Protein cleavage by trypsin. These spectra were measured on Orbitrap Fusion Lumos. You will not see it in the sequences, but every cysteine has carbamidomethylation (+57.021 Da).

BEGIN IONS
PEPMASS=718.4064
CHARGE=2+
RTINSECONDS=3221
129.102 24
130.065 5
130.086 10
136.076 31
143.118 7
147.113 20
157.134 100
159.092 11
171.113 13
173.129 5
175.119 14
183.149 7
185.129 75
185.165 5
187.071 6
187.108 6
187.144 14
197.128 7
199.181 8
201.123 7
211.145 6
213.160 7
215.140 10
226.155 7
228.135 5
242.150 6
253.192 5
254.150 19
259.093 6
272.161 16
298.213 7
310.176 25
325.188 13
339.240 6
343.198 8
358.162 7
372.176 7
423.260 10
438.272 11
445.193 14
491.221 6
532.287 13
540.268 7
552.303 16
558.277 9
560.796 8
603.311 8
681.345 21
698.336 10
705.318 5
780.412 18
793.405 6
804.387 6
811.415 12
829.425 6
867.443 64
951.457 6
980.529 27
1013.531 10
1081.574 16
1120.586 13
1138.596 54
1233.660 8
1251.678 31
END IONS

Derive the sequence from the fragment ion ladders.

Charge 2+ and m/z 718.4064 put the neutral mass of the precursor at 1434.798 Da.

Starting from water plus a proton (19.018), the y series reads from the C-terminus:
y1 147.113: +128.095 = K
y2 310.176: +163.063 = Y
y3 423.260: +113.084 = L/I
y4 552.303: +129.043 = E
y5 681.345: +129.042 = E
y6 780.412: +99.067 = V
y7 867.443: +87.031 = S
y8 980.529: +113.086 = L/I
y9 1081.574: +101.045 = T
y10 1138.596: +57.022 = G
y11 1251.678: +113.082 = L/I
From the last y ion to the intact peptide (MH+): 184.13 = a gap that could be A + L/I

Starting from a proton (1.007), the b series reads from the N-terminus:
b2 185.129: +184.122 = a gap that could be A + L/I
b3 298.213: +113.084 = L/I

These singly charged ions give only part of the sequence: [184.122]LGTLSVEELYK. L is written for L/I.

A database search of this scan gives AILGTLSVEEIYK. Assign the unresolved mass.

184.122 = AI (calculated 184.121)
Peptide mass: 1434.797 Da (calculated).

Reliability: 0.99
Assignments: 129.102 is y1-18, 130.086 is y1-17, 136.076 is immonium Y, 143.118 is int. LG-28, 147.113 is y1, 157.134 is a2, 171.113 is int. LG, 173.129 is int. LS-28, 185.129 is b2, 187.108 is int. SV, 187.144 is int. TL-28, 197.128 is int. TL-18, 201.123 is int. LS, 215.140 is int. TL, 254.150 is int. LGT-18, 259.093 is int. EE, 272.161 is int. LGT, 298.213 is b3, 310.176 is y2, 358.162 is int. VEE, 372.176 is int. EEI, 423.260 is y3, 438.272 is b5-18, 445.193 is int. SVEE, 532.287 is y9-18^2+, 552.303 is y4, 560.796 is y10-18^2+, 681.345 is y5, 780.412 is y6, 867.443 is y7, 980.529 is y8, 1081.574 is y9, 1120.586 is y10-18, 1138.596 is y10, 1233.660 is y11-18, 1251.678 is y11